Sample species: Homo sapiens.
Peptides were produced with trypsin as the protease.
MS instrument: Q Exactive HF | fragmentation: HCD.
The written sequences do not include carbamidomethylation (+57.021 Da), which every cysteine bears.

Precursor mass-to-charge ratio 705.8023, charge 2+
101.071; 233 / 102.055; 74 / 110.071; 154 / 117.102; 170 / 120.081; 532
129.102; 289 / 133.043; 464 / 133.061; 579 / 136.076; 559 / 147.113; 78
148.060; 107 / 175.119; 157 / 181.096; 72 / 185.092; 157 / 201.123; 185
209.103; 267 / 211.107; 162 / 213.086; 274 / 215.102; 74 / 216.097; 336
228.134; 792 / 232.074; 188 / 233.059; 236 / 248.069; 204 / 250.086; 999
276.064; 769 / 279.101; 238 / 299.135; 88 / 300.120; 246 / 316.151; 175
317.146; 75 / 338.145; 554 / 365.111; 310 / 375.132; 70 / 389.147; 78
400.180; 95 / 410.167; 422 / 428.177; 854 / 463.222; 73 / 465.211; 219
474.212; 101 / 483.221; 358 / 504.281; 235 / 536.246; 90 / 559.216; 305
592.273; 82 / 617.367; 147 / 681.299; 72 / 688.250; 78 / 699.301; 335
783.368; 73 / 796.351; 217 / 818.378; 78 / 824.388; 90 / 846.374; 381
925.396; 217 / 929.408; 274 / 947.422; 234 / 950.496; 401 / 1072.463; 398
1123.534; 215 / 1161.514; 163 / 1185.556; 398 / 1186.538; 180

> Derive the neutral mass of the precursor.
A neutral mass of 1409.590 Da follows from (m/z − 1.00728) × 2.

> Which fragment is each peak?
250.086 [y2], 365.111 [y3], 209.103 [b2], 338.145 [b3], 536.246 [b5], 699.301 [b6], 846.374 [b7], 947.422 [b8], 474.212 [b8^2], 1161.514 [b10], 232.074 [y2-18], 681.299 [b6-18], 929.408 [b8-18], 465.211 [b8-18^2], 818.378 [a7], 316.151 [int(TVD)], 375.132 [int(VDC)], 102.055 [immonium E], 110.071 [immonium H], 120.081 [immonium F], 133.043 [immonium C(cam)], 136.076 [immonium Y]

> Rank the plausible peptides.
{"AHEPTYFTVDCA": 0.99}

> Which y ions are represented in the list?
y2 and y3.